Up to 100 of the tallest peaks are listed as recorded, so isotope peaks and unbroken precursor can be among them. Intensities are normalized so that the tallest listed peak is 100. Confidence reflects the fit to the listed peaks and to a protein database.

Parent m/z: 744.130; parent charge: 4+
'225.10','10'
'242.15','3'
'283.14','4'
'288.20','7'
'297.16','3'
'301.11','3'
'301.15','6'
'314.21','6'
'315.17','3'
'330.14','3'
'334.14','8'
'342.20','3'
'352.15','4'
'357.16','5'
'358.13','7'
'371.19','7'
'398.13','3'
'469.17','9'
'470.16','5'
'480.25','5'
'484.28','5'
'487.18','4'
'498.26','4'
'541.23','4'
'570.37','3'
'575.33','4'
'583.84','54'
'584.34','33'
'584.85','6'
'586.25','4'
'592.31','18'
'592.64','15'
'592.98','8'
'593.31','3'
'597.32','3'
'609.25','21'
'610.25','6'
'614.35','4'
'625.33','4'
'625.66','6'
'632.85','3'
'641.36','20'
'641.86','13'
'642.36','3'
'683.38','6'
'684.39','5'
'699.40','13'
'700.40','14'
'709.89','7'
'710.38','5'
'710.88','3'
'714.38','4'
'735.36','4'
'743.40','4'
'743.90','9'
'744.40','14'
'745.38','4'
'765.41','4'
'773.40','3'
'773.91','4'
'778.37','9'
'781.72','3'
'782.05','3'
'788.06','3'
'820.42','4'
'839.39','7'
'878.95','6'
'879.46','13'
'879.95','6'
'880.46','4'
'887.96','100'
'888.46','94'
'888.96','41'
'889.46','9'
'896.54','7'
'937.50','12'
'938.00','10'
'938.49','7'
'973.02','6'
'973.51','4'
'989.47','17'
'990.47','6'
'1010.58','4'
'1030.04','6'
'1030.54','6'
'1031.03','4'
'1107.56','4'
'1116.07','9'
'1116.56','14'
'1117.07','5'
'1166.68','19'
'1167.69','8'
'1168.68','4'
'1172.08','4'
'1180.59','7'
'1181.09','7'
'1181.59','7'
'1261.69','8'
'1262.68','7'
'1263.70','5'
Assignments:
  283.14 int. SNV-H2O
  297.16 int. LSN-H2O
  301.11 int. DNA
  301.15 int. SNV
  314.21 b3
  315.17 int. LSN
  357.16 int. PMQ
  498.26 b5-NH3
  570.37 y5
  575.33 y10-NH3(2+)
  583.84 y10(2+)
  584.34 y10(2+) iso1
  584.85 y10(2+) iso2
  592.31 y15(3+)
  592.64 y15(3+) iso1
  592.98 y15(3+) iso2
  593.31 y15(3+) iso3
  597.32 b6-NH3
  609.25 int. PMQHN[Deamidated]
  610.25 int. PMQHN[Deamidated] iso1
  614.35 b6
  625.33 y16(3+)
  625.66 y16(3+) iso1
  632.85 y11-NH3(2+)
  641.36 y11(2+)
  641.86 y11(2+) iso1
  642.36 y11(2+) iso2
  709.89 y12(2+)
  765.41 y13-NH3(2+)
  773.91 y13(2+)
  820.42 y22(3+)
  878.95 y15-H2O(2+)
  879.46 y15-NH3(2+)
  887.96 y15(2+)
  888.46 y15(2+) iso1
  888.96 y15(2+) iso2
  889.46 y15(2+) iso3
  896.54 y8
  937.50 y16(2+)
  938.00 y16(2+) iso1
  973.02 y17(2+)
  1030.04 y18(2+)
  1030.54 y18(2+) iso1
  1107.56 y20-NH3(2+)
  1116.07 y20(2+)
  1166.68 y10
  1167.69 y10 iso1
  1172.08 y21-NH3(2+)
  1180.59 y21(2+)
  1181.09 y21(2+) iso1
  1181.59 y21(2+) iso2
Rank 1: SLLSNVEGDNAVPMQHN[Deamidated]NRPTQPLKGR [high, 98%]
PTMs: deamidation on N17
Elemental formula: C124H205N41O42S
Explained intensity: 69%
Bonds covered: 14 of 26
Protein match: Carbonic anhydrase 1 (CA1, P00915)
Location: 229-255
Taxon: Homo sapiens
Precursor neutral mass: 2972.491 Da

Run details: In terms of species, the sample is from Homo sapiens. Recorded for this sample: material: colon mucosa biopsy (sigmoid); clinical group: healthy control; method: nanoLC C18, Q Exactive Plus, positive DDA, label-free. Digestion: trypsin. Fragment ions were generated by HCD.